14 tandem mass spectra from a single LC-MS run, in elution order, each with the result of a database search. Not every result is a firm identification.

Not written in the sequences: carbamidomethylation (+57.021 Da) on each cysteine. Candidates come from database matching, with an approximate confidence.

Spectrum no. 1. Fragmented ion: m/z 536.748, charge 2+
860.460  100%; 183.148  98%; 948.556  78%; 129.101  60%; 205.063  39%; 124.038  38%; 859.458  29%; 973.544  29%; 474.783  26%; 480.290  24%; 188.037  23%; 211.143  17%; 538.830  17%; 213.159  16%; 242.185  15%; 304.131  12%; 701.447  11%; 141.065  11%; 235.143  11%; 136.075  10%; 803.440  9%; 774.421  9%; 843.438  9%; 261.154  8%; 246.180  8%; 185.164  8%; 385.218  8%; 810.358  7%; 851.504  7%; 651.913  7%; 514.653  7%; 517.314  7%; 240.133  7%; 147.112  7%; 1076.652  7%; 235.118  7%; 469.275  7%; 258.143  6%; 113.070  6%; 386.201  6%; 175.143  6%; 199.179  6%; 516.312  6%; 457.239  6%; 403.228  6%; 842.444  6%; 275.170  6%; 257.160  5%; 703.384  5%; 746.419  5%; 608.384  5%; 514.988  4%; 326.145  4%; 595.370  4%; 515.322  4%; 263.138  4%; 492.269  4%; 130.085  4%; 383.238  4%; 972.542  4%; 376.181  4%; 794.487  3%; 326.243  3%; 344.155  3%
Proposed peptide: VYAEAYN[+0.9840]NK (0.40)
Fragment annotation: 129.101: y1-H2O | 130.085: y1-NH3 | 136.075: imm. Y | 147.112: y1 | 235.143: a2 | 261.154: y2 | 263.138: b2 | 376.181: y3 | 810.358: y7

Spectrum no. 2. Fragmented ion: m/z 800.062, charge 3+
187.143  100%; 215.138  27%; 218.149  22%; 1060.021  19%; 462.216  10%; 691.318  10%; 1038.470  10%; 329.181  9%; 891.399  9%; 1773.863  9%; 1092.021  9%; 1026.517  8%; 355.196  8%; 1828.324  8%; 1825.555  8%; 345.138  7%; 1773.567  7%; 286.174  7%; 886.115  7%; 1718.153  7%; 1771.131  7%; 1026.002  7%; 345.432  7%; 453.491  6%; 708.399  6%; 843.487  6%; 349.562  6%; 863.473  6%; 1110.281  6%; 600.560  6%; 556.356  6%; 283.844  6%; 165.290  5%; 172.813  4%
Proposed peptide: TIASIKRFM[+15.9949]GHTFAETQDEAK at M+1 (0.85); or TIASIKRFMGH[+15.9949]TFAETQDEAK at M+1 (0.05)
The site of the modification is ambiguous.
PTMs: oxidation on M9; Chemical formula: C104H165N29O34S; Monoisotopic mass: 2396.1794 Da; Matched intensity: 66%; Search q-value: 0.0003
Fragment annotation (top candidate): 187.143: a2 | 215.138: b2 | 218.149: y2 | 286.174: b3 | 329.181: y3-H2O | 345.138: internal-TQD | 355.196: b4-H2O | 462.216: y4 | 691.318: y6 | 891.399: y8 | 1026.002: b18++ | 1038.470: y9 | 1060.021: y19-CH4SO++ | 1092.021: y19++

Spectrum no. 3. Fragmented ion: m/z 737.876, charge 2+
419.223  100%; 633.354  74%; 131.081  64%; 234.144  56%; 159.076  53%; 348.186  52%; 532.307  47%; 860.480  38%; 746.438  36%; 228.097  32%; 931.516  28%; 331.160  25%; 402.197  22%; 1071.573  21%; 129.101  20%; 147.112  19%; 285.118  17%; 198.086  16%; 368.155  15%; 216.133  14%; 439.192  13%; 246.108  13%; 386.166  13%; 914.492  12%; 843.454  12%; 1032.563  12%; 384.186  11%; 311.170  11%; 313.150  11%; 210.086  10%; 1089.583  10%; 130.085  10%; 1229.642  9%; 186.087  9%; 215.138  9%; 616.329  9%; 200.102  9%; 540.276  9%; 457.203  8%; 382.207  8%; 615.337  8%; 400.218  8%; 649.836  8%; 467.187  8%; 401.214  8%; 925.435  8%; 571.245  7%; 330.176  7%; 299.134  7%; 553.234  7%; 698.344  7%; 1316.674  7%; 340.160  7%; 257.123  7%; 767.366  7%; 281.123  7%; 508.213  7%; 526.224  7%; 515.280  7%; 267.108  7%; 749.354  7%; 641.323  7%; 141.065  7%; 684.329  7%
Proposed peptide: SAS[-18.0106]GTGTANLTIANSK (0.45); or SASGT[-18.0106]GTANLTIANSK (0.35)
The site of the modification is ambiguous.
Fragment annotation (top candidate): 129.101: y1-H2O | 130.085: y1-NH3 | 131.081: a2 | 141.065: b2-H2O | 147.112: y1 | 159.076: b2 | 186.087: internal-AN | 198.086: internal-AS[-18.0106]G | 200.102: a3 | 210.086: b3-H2O | 215.138: internal-LT | 216.133: y2-H2O | 228.097: b3 | 234.144: y2 | 257.123: a4 | 267.108: b4-H2O | 285.118: b4 | 299.134: internal-AS[-18.0106]GT | 330.176: y3-H2O | 331.160: y3-NH3 | 348.186: y3 | 368.155: b5-H2O | 386.166: b5 | 400.218: internal-TANL | 401.214: y4-H2O | 402.197: y4-NH3 | 419.223: y4 | 515.280: y5-NH3 | 526.224: b7-H2O | 532.307: y5 | 616.329: y6-NH3 | 633.354: y6 | 649.836: y14-H2O++ | 746.438: y7 | 843.454: y8-NH3 | 860.480: y8 | 914.492: y9-NH3 | 925.435: b11-H2O | 931.516: y9 | 1032.563: y10 | 1071.573: y11-H2O | 1089.583: y11 | 1229.642: y13-H2O | 1316.674: y14

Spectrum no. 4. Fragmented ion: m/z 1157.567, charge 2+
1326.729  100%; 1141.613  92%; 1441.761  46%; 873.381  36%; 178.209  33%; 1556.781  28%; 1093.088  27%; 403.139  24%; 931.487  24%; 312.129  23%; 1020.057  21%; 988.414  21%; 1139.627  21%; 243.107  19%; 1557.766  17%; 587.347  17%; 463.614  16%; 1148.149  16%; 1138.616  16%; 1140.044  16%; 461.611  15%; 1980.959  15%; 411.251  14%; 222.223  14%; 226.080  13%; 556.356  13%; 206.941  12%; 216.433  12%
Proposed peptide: NQCINKDN[+0.9840]GKPISQEELGLR (0.90)
PTMs: deamidation on N8; Chemical formula: C95H160N30O35S; Monoisotopic mass: 2313.1383 Da; Matched intensity: 58%; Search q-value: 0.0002
Fragment annotation: 226.080: b2-NH3 | 243.107: b2 | 403.139: b3 | 587.347: y5 | 873.381: b7 | 931.487: y8 | 988.414: b8 | 1141.613: y10 | 1326.729: y12 | 1441.761: y13 | 1556.781: y14

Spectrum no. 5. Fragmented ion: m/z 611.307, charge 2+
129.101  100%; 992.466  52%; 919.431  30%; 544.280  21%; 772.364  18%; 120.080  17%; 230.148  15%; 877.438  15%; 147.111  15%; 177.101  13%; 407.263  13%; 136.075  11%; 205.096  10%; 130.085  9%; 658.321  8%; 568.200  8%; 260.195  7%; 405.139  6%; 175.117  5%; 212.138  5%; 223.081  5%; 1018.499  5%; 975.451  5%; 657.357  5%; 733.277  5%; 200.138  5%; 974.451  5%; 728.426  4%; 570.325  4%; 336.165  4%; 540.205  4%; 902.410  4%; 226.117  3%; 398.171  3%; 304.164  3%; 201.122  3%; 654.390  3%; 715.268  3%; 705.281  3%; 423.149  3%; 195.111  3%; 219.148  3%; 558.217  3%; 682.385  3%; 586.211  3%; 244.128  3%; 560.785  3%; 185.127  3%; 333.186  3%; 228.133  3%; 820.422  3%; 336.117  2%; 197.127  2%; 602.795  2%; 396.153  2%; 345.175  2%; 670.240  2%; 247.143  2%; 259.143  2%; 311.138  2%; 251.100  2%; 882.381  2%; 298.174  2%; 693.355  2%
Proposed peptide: TKN[+0.9840]GYSYFLK (0.99)
PTMs: deamidation on N3; Chemical formula: C58H84N12O17; Monoisotopic mass: 1220.6077 Da; Matched intensity: 57%; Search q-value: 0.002
Fragment annotation: 120.080: imm. F | 129.101: y1-H2O | 130.085: y1-NH3 | 136.075: imm. Y | 147.111: y1 | 212.138: b2-H2O | 230.148: b2 | 260.195: y2 | 336.117: internal-N[+0.9840]GY | 345.175: b3 | 398.171: internal-SYF | 407.263: y3 | 423.149: internal-N[+0.9840]GYS | 560.785: y9++ | 570.325: y4 | 602.795: precursor-NH3++ | 657.357: y5 | 820.422: y6 | 877.438: y7 | 974.451: y8-H2O | 975.451: y8-H2O M+1 | 992.466: y8

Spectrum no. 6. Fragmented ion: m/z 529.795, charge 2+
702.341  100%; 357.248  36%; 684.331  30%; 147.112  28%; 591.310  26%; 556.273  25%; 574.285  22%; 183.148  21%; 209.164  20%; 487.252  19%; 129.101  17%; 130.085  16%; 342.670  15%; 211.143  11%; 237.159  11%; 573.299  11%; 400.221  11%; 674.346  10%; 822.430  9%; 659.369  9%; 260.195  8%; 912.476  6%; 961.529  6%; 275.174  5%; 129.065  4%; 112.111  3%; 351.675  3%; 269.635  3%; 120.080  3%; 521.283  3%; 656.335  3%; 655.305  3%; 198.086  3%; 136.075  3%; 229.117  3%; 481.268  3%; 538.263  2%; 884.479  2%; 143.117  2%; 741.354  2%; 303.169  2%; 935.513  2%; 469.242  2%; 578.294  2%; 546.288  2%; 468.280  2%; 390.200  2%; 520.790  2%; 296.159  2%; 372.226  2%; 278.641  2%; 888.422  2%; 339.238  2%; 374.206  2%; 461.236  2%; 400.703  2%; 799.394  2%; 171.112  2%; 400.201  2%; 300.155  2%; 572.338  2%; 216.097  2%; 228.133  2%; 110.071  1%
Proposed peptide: [+26.0157]-PLYSSQPLK (0.90)
PTMs: an acetaldehyde adduct on the N-terminus; Monoisotopic mass: 1057.5808 Da; Matched intensity: 78%; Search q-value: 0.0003
Fragment annotation: 129.101: y1-H2O | 130.085: y1-NH3 | 136.075: imm. Y | 147.112: y1 | 183.148: internal-PL-CO | 198.086: internal-SQ-H2O | 209.164: a2 | 211.143: internal-PL | 216.097: internal-SQ | 237.159: b2 | 260.195: y2 | 339.238: y3-H2O | 357.248: y3 | 372.226: a3 | 400.221: b3 | 468.280: y4-NH3 | 469.242: b4-H2O | 487.252: b4 | 520.790: precursor-H2O++ | 521.283: precursor-NH3++ | 546.288: a5 | 556.273: b5-H2O | 572.338: y5 | 574.285: b5 | 659.369: y6 | 674.346: a6 | 684.331: b6-H2O | 702.341: b6 | 799.394: b7 | 822.430: y7 | 884.479: a8 | 912.476: b8 | 935.513: y8

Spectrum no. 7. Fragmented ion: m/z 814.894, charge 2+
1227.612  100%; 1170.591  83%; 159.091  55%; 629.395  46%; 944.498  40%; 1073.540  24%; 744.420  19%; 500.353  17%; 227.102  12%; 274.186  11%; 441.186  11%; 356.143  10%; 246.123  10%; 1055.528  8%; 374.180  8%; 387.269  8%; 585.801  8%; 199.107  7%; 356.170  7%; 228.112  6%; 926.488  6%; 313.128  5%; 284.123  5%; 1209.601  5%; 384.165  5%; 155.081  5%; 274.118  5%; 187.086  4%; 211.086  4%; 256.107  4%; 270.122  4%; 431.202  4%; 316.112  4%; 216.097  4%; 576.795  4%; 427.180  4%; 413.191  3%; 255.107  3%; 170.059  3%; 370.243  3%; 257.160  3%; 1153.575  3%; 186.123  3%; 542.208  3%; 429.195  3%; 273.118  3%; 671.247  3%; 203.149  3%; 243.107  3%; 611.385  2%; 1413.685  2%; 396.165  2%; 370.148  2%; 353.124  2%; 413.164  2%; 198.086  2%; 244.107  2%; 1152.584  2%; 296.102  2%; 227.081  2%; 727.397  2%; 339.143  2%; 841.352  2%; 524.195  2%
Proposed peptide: AGSWGPEEADELLAR[+28.0313] (0.90)
PTMs: dimethylation on R15; Chemical formula: C71H109N19O25; Monoisotopic mass: 1627.7842 Da; Matched intensity: 88%; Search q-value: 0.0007
Fragment annotation: 155.081: internal-GP | 159.091: imm. W | 186.123: y1-NH3 | 198.086: b3-H2O | 199.107: internal-PE-CO | 203.149: y1 | 216.097: b3 | 227.102: internal-PE | 244.107: internal-WG | 246.123: internal-SW-CO | 256.107: internal-SW-H2O | 257.160: y2-NH3 | 274.118: internal-SW | 274.186: y2 | 284.123: internal-GPE | 316.112: internal-EAD | 356.143: internal-PEE | 370.243: y3-NH3 | 384.165: b4-H2O | 387.269: y3 | 413.164: internal-GPEE | 427.180: internal-PEEA | 429.195: internal-ADEL | 441.186: b5-H2O | 500.353: y4 | 542.208: internal-PEEAD | 576.795: y10-H2O++ | 585.801: y10++ | 611.385: y5-H2O | 629.395: y5 | 671.247: internal-PEEADE | 727.397: y6-NH3 | 744.420: y6 | 926.488: y8-H2O | 944.498: y8 | 1055.528: y9-H2O | 1073.540: y9 | 1152.584: y10-H2O | 1153.575: y10-NH3 | 1170.591: y10 | 1209.601: y11-H2O | 1227.612: y11 | 1413.685: y12

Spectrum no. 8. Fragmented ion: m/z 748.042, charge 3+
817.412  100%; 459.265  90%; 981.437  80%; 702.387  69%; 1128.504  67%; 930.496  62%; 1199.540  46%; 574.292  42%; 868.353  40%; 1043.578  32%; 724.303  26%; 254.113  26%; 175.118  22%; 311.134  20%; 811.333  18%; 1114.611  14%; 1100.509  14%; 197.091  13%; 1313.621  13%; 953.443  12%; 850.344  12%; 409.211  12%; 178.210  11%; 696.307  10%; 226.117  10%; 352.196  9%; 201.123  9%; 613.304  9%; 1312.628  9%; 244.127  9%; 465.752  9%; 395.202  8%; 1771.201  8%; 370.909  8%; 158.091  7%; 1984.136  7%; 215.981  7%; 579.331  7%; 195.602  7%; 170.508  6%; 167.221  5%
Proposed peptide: VN[-17.0265]GGFEHSGLFALIDKDGNIR (0.70)
Fragment annotation: 158.091: y1-NH3 | 175.118: y1 | 197.091: b2 | 226.117: a3 | 244.127: internal-DK | 254.113: b3 | 311.134: b4 | 395.202: internal-HSGL | 409.211: y7++ | 459.265: y4 | 465.752: y8++ | 574.292: y5 | 696.307: a7 | 702.387: y6 | 724.303: b7 | 811.333: b8 | 817.412: y7 | 850.344: b9-H2O | 868.353: b9 | 930.496: y8 | 953.443: a10 | 981.437: b10 | 1043.578: y9 | 1100.509: a11 | 1114.611: y10 | 1128.504: b11 | 1199.540: b12 | 1312.628: b13 | 1313.621: b13 M+1

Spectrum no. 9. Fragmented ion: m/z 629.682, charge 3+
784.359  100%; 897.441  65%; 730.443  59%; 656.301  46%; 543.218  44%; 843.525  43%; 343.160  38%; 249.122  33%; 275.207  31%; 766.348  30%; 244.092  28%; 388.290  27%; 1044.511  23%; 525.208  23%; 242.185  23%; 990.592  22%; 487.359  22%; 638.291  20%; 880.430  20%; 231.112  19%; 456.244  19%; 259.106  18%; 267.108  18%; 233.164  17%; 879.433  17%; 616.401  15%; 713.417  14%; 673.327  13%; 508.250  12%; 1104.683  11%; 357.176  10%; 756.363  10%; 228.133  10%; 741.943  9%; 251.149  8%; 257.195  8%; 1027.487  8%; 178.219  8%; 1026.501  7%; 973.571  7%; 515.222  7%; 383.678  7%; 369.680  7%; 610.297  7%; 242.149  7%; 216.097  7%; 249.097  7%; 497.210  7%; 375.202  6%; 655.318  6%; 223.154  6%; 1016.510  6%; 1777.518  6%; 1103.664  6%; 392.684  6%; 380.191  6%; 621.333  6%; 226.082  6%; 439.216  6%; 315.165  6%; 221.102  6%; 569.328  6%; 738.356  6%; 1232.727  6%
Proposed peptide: [+42.0106]-SFEHLQLFLNEVLKK (0.90)
PTMs: acetylation on the N-terminus; Chemical formula: C89H139N21O24; Monoisotopic mass: 1886.0302 Da; Matched intensity: 84%; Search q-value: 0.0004
Fragment annotation: 216.097: internal-NE-CO | 223.154: internal-HL-CO | 226.082: internal-NE-H2O | 228.133: internal-LN | 242.149: internal-LQ | 242.185: internal-LK | 244.092: internal-NE | 249.097: internal-EH-H2O | 249.122: a2 | 251.149: internal-HL | 257.195: y2-H2O | 259.106: b2-H2O | 267.108: internal-EH | 275.207: y2 | 343.160: internal-NEV | 357.176: internal-LNE | 375.202: internal-FLN | 380.191: internal-EHL | 383.678: b6-H2O++ | 388.290: y3 | 392.684: b6++ | 456.244: internal-LNEV | 487.359: y4 | 508.250: internal-EHLQ | 515.222: a4 | 525.208: b4-H2O | 543.218: b4 | 616.401: y5 | 638.291: b5-H2O | 656.301: b5 | 713.417: y6-NH3 | 730.443: y6 | 756.363: a6 | 766.348: b6-H2O | 784.359: b6 | 843.525: y7 | 879.433: b7-H2O | 897.441: b7 | 973.571: y8-NH3 | 990.592: y8 | 1016.510: a8 | 1026.501: b8-H2O | 1027.487: b8-NH3 | 1044.511: b8

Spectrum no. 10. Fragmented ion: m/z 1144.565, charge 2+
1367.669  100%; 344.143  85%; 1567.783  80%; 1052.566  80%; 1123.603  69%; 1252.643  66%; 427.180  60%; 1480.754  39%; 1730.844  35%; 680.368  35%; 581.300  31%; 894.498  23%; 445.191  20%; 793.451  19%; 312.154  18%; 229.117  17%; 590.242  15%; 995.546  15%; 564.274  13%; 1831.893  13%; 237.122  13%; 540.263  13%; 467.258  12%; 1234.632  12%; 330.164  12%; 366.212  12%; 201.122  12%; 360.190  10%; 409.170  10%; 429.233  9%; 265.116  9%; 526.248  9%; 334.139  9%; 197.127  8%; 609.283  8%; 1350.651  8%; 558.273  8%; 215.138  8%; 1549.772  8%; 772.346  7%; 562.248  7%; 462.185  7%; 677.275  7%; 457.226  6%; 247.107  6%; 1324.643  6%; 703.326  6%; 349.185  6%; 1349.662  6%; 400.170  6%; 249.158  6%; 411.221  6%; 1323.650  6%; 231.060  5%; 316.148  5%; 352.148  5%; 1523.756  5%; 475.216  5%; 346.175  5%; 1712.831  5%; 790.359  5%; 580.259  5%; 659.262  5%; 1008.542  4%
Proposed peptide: IDDLTYSIDEAGTTIVNTYR[+28.0313] (0.90)
PTMs: dimethylation on R20; Chemical formula: C100H158N24O37; Monoisotopic mass: 2287.1220 Da; Matched intensity: 83%; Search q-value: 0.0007
Fragment annotation: 197.127: internal-LT-H2O | 201.122: a2 | 215.138: internal-LT | 229.117: b2 | 231.060: internal-DD | 237.122: internal-TY-CO | 247.107: internal-TY-H2O | 265.116: internal-TY | 312.154: internal-DLT-H2O | 316.148: a3 | 330.164: internal-DLT | 334.139: internal-TYS-H2O | 344.143: b3 | 349.185: y2-NH3 | 352.148: internal-TYS | 366.212: y2 | 429.233: a4 | 445.191: internal-DDLT | 457.226: b4 | 467.258: y3 | 540.263: b5-H2O | 558.273: b5 | 564.274: y4-NH3 | 581.300: y4 | 680.368: y5 | 703.326: b6-H2O | 790.359: b7-H2O | 793.451: y6 | 894.498: y7 | 995.546: y8 | 1052.566: y9 | 1123.603: y10 | 1234.632: y11-H2O | 1252.643: y11 | 1349.662: y12-H2O | 1350.651: y12-NH3 | 1367.669: y12 | 1480.754: y13 | 1549.772: y14-H2O | 1567.783: y14 | 1712.831: y15-H2O | 1730.844: y15 | 1831.893: y16

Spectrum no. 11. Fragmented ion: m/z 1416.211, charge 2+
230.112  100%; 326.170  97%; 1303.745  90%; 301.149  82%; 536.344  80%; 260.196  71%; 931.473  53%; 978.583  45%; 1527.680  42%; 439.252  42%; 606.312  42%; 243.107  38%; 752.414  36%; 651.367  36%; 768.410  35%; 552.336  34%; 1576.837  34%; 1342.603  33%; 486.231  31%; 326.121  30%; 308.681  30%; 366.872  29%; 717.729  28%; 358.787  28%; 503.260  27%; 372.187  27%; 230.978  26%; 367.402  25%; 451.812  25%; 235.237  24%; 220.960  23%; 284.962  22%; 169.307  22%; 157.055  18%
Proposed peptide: TQAANQSFDYKSWPLDLLTDYIIK at M+1 (0.90)
PTMs: none; Chemical formula: C131H196N30O40; Monoisotopic mass: 2829.4225 Da; Matched intensity: 61%; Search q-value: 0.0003
Fragment annotation: 230.112: b2 | 243.107: internal-NQ | 260.196: y2 | 301.149: b3 | 326.170: internal-PLD | 372.187: b4 | 439.252: internal-PLDL | 486.231: b5 | 536.344: y4 | 552.336: internal-PLDLL | 651.367: y5 | 752.414: y6 | 978.583: y8 | 1303.745: y11 | 1527.680: b13

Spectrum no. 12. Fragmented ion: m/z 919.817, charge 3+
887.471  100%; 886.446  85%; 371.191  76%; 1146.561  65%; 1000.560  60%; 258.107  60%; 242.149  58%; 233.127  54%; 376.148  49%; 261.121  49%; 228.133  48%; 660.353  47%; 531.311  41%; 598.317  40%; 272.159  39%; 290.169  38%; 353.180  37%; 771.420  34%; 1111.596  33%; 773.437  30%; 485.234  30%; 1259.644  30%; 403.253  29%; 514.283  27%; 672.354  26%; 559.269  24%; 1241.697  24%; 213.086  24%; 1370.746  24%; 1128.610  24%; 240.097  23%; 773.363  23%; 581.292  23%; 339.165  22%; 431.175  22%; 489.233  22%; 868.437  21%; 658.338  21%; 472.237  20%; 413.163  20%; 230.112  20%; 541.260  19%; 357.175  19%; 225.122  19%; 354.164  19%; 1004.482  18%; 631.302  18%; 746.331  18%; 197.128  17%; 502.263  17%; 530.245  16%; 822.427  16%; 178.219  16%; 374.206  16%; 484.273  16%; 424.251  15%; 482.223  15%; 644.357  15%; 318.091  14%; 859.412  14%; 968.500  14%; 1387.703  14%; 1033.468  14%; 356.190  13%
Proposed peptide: IKDDSLVDPYIQELQLNLEQIE[+14.0157]K (0.90)
PTMs: methylation on E22; Chemical formula: C123H201N29O42; Monoisotopic mass: 2756.4484 Da; Matched intensity: 82%; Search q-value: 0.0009
Fragment annotation: 213.086: internal-DP | 228.133: internal-LN | 230.112: internal-QE-CO | 233.127: internal-PY-CO | 240.097: internal-QE-H2O | 242.149: internal-IQ | 258.107: internal-QE | 261.121: internal-PY | 272.159: y2-H2O | 290.169: y2 | 318.091: internal-DDS | 339.165: internal-NLE-H2O | 353.180: internal-IQE-H2O | 356.190: internal-QLN | 357.175: internal-NLE | 371.191: internal-IQE | 374.206: internal-PYI | 376.148: internal-DPY | 403.253: y3 | 431.175: internal-DDSL | 472.237: b4 | 484.273: internal-IQEL | 485.234: internal-NLEQ | 489.233: internal-DPYI | 502.263: internal-PYIQ | 514.283: y4-NH3 | 531.311: y4 | 541.260: b5-H2O | 559.269: b5 | 631.302: internal-PYIQE | 644.357: a6 | 660.353: y5 | 672.354: b6 | 771.420: b7 | 773.437: y6 | 868.437: b8-H2O | 886.446: b8 | 887.471: y7 | 1000.560: y8 | 1111.596: y9-NH3 | 1128.610: y9 | 1146.561: b10 | 1241.697: y10 | 1259.644: b11 | 1370.746: y11 | 1387.703: b12

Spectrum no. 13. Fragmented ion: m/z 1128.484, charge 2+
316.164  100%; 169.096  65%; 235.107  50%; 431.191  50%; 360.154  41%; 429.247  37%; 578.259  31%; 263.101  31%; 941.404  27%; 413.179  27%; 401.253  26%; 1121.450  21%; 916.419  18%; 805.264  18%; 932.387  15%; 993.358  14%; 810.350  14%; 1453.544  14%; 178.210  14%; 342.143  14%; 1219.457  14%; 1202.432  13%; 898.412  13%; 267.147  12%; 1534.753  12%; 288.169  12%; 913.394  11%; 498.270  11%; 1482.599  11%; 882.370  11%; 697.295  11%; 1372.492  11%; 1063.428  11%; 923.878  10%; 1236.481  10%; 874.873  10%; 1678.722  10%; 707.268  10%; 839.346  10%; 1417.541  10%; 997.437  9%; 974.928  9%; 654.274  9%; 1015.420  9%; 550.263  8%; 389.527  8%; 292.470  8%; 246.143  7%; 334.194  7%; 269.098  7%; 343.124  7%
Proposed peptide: DFPAFIITDDKGNDFFENL with a calcium ion in place of two protons (+37.947 Da); the site is not settled (0.90)
Fragment annotation: 235.107: a2 | 246.143: y2 | 263.101: b2 | 316.164: internal-FPA | 342.143: b3-H2O | 360.154: b3 | 413.179: b4-H2O | 429.247: internal-PAFI | 431.191: b4 | 550.263: a5 | 578.259: b5 | 707.268: y5 | 805.264: y6-NH3 | 913.394: y15++ | 993.358: y8 | 997.437: y17++ | 1121.450: y9 | 1219.457: y10-NH3 | 1236.481: y10 | 1678.722: y14

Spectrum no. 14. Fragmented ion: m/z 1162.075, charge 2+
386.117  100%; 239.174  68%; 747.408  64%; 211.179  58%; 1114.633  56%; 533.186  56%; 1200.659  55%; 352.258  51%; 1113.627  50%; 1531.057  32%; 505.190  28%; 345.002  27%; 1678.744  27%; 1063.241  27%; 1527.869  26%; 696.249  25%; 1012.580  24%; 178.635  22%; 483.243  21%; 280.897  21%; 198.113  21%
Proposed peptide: [+26.0157]-EDDFYLSNISPLGVPFNTLR (0.40)
Fragment annotation: 386.117: b3 | 505.190: a4 | 533.186: b4 | 696.249: b5 | 747.408: y6 | 1113.627: y10 | 1114.633: y10 M+1 | 1200.659: y11

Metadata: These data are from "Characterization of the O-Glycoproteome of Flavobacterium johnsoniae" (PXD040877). Derived from Flavobacterium johnsoniae UW101. Experimental condition: strain: UW101; material: soluble fraction; extract: SDS-PAGE gel bands, trypsin digest. The sample was digested using trypsin. Instrument: Orbitrap Fusion Lumos.